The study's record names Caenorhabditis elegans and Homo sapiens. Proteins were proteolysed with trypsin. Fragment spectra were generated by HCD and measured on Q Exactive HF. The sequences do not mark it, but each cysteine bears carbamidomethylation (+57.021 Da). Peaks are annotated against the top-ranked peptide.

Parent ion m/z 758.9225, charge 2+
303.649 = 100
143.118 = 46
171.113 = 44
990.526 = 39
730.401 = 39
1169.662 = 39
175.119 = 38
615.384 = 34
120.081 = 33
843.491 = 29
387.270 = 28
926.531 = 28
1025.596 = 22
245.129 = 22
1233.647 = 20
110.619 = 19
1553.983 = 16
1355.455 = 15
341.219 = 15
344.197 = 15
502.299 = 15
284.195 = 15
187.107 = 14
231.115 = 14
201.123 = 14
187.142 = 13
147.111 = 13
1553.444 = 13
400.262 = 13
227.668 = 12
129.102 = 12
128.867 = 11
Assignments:
m/z 175.119: y1 +R
m/z 387.270: y3 +VL
m/z 502.299: y4 +D
m/z 615.384: y5 +L
m/z 730.401: y6 +D
m/z 843.491: y7 +L
m/z 990.526: y8 +M[Oxidation]
m/z 1233.647: y11 +GSV
m/z 171.113: b2 +GL
m/z 284.195: b3 +L
m/z 341.219: b4 +G
m/z 926.531: y8-CH4SO
m/z 1025.596: y9-CH4SO
m/z 143.118: a2
m/z 187.107: int. SV
Suggested sequence: GLLGSVM[Oxidation]LDLDVLR
Estimated confidence: very high, 99%
PTMs: oxidation on M7; Explained intensity: 53%; Bond coverage: 10 of 13; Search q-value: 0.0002; Protein match: Mitochondrial ribosome-associated GTPase 1 (MTG1, Q9BT17); Organism: Homo sapiens; Residues whose order the peaks leave open: G1-L2, S5-V6, V12-L13